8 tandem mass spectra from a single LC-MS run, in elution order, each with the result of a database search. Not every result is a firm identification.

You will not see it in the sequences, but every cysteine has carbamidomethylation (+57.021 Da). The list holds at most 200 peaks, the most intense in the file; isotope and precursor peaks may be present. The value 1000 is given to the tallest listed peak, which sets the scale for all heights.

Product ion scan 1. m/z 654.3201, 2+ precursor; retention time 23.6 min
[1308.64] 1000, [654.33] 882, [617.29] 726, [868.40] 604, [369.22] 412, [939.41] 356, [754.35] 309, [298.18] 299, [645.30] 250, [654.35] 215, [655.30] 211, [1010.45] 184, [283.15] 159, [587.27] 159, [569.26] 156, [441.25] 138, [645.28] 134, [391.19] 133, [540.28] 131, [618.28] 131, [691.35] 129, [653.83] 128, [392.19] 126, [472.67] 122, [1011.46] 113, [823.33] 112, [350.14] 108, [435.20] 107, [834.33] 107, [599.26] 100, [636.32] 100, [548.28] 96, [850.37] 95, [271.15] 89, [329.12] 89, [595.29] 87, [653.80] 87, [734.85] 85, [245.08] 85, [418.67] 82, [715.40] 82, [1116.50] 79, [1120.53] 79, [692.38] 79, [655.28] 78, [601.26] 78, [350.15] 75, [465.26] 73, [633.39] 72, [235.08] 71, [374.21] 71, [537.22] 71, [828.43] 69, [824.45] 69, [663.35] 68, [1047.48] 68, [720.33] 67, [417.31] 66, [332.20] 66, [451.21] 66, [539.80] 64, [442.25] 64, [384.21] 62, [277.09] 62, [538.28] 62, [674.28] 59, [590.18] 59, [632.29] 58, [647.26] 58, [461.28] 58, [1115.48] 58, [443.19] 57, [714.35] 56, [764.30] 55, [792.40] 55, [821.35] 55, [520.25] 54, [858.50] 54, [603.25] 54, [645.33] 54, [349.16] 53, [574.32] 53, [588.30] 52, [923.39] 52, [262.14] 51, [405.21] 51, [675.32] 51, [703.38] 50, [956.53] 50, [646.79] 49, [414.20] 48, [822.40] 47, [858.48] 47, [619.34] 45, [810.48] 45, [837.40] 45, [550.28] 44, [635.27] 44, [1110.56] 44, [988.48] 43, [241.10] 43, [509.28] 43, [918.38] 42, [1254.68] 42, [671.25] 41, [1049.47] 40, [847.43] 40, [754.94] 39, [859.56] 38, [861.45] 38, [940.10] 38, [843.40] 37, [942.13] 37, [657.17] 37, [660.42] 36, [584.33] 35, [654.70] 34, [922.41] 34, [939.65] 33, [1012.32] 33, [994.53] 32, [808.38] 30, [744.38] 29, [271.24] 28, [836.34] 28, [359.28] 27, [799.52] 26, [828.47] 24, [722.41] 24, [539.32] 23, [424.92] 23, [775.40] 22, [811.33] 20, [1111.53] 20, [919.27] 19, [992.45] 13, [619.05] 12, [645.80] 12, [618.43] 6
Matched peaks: b3 at 298.18, NHP internal at 349.16, b4 at 369.22, y3 at 391.19, y5 at 617.29, precursor-H2O²⁺ at 645.33, precursor²⁺ at 654.33, b7 at 691.35, y6 at 754.35, y7-H2O at 850.37, y7 at 868.40, y8-NH3 at 922.41, y8 at 939.41, y9-H2O at 992.45, y9 at 1010.45, y9 isotope at 1011.46, b11-NH3 at 1116.50
ID: [Formyl]-GLVAANHPESER, 65% or something else, 35%

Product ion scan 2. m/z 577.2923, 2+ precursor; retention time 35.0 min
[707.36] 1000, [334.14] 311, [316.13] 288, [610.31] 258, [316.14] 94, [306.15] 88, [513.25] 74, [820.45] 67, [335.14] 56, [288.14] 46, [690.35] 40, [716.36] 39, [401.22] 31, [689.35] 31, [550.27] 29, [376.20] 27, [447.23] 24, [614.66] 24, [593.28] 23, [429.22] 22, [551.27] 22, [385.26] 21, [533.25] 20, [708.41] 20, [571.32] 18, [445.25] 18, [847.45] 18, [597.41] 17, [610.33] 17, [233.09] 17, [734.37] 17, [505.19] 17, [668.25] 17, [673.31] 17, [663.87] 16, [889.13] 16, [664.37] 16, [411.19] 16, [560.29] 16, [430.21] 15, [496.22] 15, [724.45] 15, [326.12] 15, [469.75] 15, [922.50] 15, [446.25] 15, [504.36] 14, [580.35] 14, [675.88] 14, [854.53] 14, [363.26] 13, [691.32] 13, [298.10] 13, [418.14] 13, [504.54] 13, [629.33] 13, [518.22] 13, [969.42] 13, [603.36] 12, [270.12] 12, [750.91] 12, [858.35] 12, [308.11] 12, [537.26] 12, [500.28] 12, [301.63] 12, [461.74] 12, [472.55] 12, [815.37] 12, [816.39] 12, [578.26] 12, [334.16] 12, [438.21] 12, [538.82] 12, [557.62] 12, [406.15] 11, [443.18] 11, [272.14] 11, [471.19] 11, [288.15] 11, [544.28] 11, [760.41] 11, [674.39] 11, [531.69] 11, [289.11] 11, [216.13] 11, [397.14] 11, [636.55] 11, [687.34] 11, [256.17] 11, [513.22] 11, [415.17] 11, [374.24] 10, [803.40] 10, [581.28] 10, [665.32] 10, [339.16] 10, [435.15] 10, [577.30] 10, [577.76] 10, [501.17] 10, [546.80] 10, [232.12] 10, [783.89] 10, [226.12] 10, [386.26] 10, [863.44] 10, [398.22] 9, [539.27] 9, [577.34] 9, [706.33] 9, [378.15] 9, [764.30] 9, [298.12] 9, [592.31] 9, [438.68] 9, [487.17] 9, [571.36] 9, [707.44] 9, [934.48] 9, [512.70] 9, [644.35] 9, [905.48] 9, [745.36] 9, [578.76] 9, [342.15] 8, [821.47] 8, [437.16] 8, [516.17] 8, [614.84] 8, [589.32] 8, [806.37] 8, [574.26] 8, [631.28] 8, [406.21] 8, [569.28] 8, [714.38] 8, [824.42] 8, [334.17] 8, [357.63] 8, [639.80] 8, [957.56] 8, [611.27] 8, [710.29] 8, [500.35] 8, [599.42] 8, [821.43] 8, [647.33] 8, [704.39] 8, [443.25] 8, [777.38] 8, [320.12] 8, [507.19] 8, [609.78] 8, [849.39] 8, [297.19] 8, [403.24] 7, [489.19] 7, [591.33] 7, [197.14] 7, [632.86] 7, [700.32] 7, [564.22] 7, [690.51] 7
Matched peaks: b2 at 233.09, a3 at 306.15, b3-H2O at 316.13, b3 at 334.14, y3 at 376.20, b4-H2O at 429.22, b8-NH3²⁺ at 438.21, b4 at 447.23, y4-NH3 at 496.22, y4 at 513.25, PPHNS internal at 533.25, b5 at 544.28, y5-H2O at 592.31, y5-NH3 at 593.28, y5 at 610.31, y6-H2O at 689.35, y6-NH3 at 690.35, y6 at 707.36, y7-NH3 at 803.40, y7 at 820.45
ID: [Formyl]-GFTLPPHNSR, 75% or something else, 25%

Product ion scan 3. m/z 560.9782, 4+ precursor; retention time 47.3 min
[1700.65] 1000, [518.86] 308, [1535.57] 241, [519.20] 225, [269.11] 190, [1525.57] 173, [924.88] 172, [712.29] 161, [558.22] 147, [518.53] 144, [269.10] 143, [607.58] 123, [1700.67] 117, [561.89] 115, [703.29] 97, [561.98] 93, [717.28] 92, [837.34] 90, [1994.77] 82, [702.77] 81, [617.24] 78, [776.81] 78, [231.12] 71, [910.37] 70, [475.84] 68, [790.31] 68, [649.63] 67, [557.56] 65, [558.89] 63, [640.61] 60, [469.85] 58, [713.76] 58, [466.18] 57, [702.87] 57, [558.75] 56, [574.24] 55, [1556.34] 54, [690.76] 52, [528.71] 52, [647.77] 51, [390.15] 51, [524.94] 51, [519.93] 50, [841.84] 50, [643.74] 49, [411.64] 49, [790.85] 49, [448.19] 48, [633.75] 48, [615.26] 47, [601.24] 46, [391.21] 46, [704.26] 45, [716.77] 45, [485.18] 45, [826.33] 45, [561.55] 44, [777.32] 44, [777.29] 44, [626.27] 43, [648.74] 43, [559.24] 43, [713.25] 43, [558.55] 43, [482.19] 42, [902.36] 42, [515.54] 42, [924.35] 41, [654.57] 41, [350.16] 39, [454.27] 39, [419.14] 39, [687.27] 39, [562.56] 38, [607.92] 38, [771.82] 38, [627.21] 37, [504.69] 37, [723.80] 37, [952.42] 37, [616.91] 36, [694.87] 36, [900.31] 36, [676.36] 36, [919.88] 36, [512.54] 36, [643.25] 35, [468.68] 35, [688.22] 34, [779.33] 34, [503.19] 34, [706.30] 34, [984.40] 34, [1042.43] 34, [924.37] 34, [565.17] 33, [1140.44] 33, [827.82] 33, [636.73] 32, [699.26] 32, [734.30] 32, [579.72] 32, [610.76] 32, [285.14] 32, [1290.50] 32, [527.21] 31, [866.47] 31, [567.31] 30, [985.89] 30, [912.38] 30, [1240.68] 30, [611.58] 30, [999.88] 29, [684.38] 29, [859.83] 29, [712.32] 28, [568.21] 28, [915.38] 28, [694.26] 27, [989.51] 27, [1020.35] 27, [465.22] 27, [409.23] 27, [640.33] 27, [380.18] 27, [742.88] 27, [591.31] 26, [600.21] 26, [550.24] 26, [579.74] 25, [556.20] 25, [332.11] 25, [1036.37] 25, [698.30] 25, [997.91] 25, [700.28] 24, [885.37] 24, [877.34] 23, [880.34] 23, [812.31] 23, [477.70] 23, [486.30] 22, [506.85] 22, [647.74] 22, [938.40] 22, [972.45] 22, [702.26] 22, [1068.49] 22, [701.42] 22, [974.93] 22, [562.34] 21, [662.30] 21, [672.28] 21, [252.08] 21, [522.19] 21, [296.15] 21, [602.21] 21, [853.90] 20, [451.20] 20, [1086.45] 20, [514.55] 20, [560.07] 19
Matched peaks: no assignments
ID: not identified

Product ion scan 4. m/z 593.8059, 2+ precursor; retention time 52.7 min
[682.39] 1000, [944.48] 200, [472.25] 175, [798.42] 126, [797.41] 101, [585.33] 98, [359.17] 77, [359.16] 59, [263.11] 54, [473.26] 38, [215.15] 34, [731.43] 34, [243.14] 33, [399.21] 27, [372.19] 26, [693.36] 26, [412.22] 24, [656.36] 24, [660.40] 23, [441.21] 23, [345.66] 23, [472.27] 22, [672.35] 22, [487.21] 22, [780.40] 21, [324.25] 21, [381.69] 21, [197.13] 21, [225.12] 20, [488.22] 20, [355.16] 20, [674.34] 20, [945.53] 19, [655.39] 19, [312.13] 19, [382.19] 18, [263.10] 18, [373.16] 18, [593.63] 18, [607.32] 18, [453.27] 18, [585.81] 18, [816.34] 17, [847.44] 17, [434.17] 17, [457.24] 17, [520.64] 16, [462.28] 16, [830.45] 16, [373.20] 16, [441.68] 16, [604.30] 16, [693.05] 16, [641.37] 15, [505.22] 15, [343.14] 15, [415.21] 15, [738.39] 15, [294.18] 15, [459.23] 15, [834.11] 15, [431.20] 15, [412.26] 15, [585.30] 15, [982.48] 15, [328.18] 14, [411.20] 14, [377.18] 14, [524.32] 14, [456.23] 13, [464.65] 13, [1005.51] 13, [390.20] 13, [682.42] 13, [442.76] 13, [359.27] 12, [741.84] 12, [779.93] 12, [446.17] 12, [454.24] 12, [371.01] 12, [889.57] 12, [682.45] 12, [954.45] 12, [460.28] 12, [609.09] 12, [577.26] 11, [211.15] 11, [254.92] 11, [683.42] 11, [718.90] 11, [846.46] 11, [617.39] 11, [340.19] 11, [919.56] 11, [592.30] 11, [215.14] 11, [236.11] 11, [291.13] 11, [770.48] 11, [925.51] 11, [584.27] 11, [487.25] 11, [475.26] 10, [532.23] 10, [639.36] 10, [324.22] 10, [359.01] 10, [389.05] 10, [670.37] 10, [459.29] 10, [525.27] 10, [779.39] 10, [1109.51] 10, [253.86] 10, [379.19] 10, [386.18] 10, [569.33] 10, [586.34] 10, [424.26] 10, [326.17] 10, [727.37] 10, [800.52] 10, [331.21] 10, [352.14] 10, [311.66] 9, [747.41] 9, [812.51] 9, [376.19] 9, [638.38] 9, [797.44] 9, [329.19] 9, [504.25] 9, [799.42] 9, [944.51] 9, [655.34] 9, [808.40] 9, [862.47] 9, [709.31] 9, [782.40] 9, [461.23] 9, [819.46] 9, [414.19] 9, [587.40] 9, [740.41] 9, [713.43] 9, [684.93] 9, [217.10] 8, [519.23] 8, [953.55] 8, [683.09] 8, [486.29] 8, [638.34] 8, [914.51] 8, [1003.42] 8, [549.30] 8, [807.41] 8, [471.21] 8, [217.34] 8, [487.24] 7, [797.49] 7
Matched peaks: a2 at 215.14, b2-H2O at 225.12, b2 at 243.14, DPI internal at 326.17, y3 at 359.17, b3-H2O at 372.19, LFD internal at 376.19, b3 at 390.20, y7²⁺ at 399.21, y4-H2O at 454.24, y4 at 472.25, b4-H2O at 487.21, b4 at 505.22, b5-H2O at 584.27, precursor-NH3²⁺ at 585.30, y5 at 585.33, y6 at 682.39, y7-H2O at 779.39, y7-NH3 at 780.40, y7 at 797.41, y8 at 944.48
ID: ELFDPIISD[Dehydrated]R, 60% or ELFDPIIS[Dehydrated]DR, 25%

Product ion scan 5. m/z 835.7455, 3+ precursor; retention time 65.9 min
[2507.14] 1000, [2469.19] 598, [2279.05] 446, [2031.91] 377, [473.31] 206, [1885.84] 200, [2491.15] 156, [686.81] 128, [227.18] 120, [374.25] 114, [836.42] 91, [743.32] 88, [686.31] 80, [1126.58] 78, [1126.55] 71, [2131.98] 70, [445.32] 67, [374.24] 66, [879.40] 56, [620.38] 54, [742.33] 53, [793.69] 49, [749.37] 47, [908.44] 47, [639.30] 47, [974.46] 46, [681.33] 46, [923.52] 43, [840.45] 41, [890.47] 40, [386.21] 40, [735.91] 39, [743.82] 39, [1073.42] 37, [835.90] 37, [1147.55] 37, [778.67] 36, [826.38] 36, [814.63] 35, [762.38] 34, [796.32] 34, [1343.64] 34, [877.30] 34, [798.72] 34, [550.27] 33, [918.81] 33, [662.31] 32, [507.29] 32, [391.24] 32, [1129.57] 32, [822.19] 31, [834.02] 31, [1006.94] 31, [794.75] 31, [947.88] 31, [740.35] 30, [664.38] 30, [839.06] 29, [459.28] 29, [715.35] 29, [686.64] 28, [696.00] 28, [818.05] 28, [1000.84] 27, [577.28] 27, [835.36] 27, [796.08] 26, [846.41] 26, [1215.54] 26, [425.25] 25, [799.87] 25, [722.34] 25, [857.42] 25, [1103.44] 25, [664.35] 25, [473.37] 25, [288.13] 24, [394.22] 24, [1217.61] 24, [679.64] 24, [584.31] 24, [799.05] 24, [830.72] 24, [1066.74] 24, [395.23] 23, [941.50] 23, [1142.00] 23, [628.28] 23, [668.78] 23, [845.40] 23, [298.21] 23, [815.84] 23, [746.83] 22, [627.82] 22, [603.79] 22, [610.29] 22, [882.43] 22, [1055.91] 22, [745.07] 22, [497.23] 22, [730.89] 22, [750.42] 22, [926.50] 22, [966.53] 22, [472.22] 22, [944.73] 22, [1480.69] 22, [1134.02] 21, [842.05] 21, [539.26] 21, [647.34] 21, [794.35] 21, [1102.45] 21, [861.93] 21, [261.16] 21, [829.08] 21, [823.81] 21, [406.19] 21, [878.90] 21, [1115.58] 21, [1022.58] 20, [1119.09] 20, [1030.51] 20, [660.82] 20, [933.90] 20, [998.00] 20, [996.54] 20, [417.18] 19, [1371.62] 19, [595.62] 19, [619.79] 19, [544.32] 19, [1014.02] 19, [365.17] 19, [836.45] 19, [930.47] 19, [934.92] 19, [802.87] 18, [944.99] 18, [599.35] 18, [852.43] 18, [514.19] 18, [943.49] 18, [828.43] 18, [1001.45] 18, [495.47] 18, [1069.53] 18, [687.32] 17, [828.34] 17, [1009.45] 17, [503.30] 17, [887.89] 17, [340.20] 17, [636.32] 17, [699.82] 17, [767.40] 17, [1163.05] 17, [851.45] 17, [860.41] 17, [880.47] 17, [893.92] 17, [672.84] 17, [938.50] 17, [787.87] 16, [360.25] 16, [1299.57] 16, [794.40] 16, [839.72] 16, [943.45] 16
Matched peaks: b2 at 227.18, b3 at 374.24, y3 at 391.24, a4 at 445.32, b4 at 473.31, b5 at 620.38, y12²⁺ at 686.31, y12²⁺ isotope at 686.81, y13²⁺ at 743.32, y13²⁺ isotope at 743.82, y14²⁺ at 799.87, y15-H2O²⁺ at 826.38, y7 at 845.40, y16²⁺ at 878.90, y8 at 974.46, y12 at 1371.62, y17 at 1885.84, y19 at 2131.98, y20 at 2279.05
ID: ILFVFESALNPGNEEMGEHLMK, 85% or IIFVFESALNPGNEEMGEHMIK, 5%

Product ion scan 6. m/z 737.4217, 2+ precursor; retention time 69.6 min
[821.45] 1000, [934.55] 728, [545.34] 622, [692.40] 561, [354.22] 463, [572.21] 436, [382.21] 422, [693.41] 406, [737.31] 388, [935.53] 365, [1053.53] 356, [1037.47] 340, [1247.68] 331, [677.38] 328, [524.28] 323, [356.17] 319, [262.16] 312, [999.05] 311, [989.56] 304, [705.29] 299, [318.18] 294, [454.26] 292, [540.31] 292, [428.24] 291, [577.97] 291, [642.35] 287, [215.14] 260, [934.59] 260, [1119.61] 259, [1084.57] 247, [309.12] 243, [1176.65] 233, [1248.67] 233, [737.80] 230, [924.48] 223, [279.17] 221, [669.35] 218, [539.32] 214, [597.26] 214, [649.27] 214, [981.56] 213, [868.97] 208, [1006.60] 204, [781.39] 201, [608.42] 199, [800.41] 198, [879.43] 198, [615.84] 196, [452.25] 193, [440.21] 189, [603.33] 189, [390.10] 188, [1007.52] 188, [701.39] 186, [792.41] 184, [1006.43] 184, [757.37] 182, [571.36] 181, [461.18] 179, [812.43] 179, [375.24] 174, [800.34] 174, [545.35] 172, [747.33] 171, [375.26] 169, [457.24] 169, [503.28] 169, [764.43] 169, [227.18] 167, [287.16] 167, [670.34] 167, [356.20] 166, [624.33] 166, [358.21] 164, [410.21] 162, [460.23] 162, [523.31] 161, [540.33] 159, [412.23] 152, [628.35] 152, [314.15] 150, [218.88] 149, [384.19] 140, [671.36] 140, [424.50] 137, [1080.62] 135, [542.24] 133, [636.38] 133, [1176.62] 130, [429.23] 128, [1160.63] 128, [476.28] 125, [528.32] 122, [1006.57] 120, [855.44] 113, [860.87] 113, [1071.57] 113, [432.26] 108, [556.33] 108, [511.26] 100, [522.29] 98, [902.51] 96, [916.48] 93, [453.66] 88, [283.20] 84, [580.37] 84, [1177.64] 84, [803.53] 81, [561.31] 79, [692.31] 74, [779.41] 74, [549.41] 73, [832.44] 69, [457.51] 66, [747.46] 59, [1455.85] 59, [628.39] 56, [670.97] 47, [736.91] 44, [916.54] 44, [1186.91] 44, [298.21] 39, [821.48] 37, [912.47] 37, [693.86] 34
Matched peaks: no assignments
ID: no confident match

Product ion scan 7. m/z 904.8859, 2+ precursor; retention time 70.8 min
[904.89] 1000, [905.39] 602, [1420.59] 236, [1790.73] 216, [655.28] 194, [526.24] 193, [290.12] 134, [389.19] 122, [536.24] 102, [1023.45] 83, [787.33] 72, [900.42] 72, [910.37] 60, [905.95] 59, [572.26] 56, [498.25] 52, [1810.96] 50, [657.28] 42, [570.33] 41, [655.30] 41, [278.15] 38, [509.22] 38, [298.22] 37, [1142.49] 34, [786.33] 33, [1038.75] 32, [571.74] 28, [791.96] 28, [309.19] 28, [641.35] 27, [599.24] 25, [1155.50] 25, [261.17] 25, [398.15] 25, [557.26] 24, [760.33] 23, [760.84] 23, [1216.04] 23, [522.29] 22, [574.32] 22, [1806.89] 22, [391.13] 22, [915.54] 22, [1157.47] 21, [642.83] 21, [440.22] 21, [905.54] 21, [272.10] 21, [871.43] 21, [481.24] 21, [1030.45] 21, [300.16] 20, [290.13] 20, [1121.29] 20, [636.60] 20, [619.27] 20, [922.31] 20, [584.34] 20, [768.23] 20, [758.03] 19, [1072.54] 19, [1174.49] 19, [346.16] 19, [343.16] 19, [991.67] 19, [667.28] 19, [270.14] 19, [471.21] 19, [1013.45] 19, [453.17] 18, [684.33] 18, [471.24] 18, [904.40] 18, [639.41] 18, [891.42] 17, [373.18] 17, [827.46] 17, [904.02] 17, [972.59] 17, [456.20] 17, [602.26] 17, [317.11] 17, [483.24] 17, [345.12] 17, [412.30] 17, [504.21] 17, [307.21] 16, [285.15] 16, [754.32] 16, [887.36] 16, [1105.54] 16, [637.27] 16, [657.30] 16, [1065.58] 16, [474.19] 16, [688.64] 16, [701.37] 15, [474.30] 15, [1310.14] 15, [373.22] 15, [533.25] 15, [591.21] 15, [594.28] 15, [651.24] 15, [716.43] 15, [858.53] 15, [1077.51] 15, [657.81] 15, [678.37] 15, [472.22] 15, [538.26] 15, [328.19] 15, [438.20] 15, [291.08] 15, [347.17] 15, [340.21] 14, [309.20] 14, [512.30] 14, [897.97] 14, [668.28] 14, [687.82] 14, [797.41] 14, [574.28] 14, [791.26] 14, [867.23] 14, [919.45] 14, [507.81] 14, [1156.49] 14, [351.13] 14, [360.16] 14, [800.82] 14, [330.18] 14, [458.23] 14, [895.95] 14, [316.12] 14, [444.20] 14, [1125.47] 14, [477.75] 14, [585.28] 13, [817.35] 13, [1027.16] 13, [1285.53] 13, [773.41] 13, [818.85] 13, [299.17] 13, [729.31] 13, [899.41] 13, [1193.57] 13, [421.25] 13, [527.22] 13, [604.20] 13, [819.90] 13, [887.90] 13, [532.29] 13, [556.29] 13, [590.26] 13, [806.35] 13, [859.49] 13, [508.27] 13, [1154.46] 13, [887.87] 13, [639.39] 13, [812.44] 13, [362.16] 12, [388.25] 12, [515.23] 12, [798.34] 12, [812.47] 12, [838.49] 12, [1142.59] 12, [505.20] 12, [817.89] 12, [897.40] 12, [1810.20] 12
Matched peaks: b2-H2O at 272.10, y2 at 278.15, b2 at 290.12, b3 at 389.19, HEM internal at 398.15, b4-NH3 at 509.22, b4 at 526.24, y4 at 536.24, b9²⁺ at 571.74, b10²⁺ at 637.27, b5 at 655.28, y5 at 667.28, y12²⁺ at 760.33, y12²⁺ isotope at 760.84, b6 at 786.33, y13²⁺ at 817.35, b7 at 899.41, precursor²⁺ at 904.89, precursor²⁺ isotope at 905.39, y7 at 910.37, b8 at 1013.45, y8 at 1023.45, b9-NH3 at 1125.47, b9 at 1142.49, y11 at 1420.59
ID: [Formyl]-FNVHEMLNEMEEMK, 90%

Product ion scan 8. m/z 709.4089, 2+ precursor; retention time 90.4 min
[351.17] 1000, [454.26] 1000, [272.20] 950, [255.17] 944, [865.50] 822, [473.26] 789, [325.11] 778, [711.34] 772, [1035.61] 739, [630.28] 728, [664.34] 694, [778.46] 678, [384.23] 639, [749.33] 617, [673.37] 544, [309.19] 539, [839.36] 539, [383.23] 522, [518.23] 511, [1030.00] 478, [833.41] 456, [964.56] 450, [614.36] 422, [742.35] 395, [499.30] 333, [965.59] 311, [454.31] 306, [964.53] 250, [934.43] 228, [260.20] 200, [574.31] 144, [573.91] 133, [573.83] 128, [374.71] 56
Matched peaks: b2 at 255.17, b3 at 383.23, b4 at 454.26, y5-NH3 at 614.36, y6 at 778.46, y7 at 865.50, y8 at 964.56, y9 at 1035.61
ID: [Formyl]-ILQAVSFPFLVR, 35% or something else, 65%

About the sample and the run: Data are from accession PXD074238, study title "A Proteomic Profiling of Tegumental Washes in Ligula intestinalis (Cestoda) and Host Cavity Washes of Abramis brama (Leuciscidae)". Sample conditions: extract: PBS wash with protease inhibitors. Proteins were subjected to digestion with trypsin. Instrument of acquisition: timsTOF Pro.